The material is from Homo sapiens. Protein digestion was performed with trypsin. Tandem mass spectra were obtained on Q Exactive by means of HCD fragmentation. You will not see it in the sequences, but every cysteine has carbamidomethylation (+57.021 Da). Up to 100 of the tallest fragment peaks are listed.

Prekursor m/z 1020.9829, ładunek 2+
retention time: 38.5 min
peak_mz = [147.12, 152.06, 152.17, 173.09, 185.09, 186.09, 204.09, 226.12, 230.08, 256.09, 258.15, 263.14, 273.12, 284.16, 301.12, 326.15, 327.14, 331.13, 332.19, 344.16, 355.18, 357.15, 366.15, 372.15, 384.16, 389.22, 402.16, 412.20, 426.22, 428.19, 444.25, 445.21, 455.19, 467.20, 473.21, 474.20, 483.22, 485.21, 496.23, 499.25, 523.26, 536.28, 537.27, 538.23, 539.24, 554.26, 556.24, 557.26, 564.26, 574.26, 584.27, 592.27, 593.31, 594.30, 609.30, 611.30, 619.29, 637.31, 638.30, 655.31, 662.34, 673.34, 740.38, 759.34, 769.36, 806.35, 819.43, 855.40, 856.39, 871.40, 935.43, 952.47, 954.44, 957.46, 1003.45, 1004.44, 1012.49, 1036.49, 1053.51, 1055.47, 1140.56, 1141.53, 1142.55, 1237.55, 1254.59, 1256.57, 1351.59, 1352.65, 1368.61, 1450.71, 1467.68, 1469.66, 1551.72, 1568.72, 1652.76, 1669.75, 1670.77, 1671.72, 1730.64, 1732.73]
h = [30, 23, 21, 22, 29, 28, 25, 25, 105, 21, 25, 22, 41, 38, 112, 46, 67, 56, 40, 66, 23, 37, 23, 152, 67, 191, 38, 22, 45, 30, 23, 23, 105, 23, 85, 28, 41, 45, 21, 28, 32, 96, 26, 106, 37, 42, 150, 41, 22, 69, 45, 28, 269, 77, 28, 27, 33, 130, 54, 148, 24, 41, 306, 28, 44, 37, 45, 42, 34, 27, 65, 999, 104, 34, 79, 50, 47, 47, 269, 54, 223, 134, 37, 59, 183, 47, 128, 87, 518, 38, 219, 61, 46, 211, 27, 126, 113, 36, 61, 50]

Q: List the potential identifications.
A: GGDAATTVNNSTPDFGFGGQK
Certainty: 99%
Alternative assignments: -

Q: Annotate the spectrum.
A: 147.12 -> y1 +K, 332.19 -> y3 +GQ, 389.22 -> y4 +G, 536.28 -> y5 +F, 593.31 -> y6 +G, 740.38 -> y7 +F, 855.40 -> y8 +D, 952.47 -> y9 +P, 1053.51 -> y10 +T, 1140.56 -> y11 +S, 1254.59 -> y12 +N, 1368.61 -> y13 +N, 1467.68 -> y14 +V, 1568.72 -> y15 +T, 230.08 -> b3 +GGD, 301.12 -> b4 +A, 372.15 -> b5 +A, 473.21 -> b6 +T, 574.26 -> b7 +T, 258.15 -> y2-NH3, 935.43 -> y9-NH3, 1036.49 -> y10-NH3, 1237.55 -> y12-NH3, 619.29 -> y12-NH3^2, 1351.59 -> y13-NH3, 1551.72 -> y15-NH3, 1652.76 -> y16-NH3, 455.19 -> b6-H2O, 556.24 -> b7-H2O, 655.31 -> b8-H2O, 769.36 -> b9-H2O, 273.12 -> a4, 445.21 -> a6, 173.09 -> int(AT), 186.09 -> int(GQ), 467.20 -> int(DFGF)

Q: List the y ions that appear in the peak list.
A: y1, y3, y4, y5, y6, y7, y8, y9, y10, y11, y12, y13, y14 and y15.